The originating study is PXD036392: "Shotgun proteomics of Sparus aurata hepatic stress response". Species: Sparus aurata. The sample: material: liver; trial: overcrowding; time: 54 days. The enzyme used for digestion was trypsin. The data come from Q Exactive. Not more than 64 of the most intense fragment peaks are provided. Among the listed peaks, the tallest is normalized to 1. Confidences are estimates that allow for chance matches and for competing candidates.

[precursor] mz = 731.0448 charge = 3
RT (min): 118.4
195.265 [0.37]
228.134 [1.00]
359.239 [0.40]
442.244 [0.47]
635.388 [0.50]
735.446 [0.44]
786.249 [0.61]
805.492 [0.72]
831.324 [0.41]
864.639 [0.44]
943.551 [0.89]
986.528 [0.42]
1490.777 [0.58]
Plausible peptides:
1. VQSAVSESFDQAHAVLYALR, highly likely, 90%
PTMs: none
Source protein: glutathione transferase (gstt2, A0A671U2N9)
Organism: Sparus aurata
Measured neutral mass: 2190.113 Da
Fragment ions:
y3	359.24
y5	635.39
y7	805.49
y13	1490.78
b2	228.13